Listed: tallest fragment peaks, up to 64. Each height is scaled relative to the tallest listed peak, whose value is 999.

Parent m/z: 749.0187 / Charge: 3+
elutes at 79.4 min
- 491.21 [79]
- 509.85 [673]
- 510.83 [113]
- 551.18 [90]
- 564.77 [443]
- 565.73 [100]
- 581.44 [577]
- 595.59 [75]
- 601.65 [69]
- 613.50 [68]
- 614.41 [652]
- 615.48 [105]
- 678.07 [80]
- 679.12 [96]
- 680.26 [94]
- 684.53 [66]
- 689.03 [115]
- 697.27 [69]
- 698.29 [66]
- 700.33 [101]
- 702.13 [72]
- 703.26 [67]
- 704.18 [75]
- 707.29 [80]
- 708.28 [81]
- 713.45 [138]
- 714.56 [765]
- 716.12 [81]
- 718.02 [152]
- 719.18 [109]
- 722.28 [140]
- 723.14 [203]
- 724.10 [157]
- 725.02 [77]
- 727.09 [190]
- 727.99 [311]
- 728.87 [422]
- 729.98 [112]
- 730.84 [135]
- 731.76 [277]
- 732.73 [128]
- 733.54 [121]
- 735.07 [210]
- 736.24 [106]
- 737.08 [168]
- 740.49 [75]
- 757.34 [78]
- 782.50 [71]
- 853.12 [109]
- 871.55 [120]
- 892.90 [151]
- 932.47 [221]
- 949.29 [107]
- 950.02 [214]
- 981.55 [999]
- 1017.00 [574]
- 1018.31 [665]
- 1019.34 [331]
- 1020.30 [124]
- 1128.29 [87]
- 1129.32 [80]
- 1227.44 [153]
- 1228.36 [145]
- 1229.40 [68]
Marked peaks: {"y9²⁺": 509.85, "y5": 551.18, "b9²⁺": 564.77, "b10²⁺": 614.41, "y6": 679.12, "y12²⁺": 697.27, "y16²⁺": 892.90, "b8": 981.55, "y9": 1018.31, "y9 13C": 1019.34, "b9": 1128.29, "b10": 1227.44, "b10 13C": 1228.36}
Possible peptides:
  (+57.02)-FC(+57.02)PAGVYEFVPLEQGDGFR 35%
Precursor neutral mass: 2244.034 Da

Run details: The protease here was trypsin. The data were collected using CID fragmentation. MS2 resolution: low (0.5 m/z tolerance).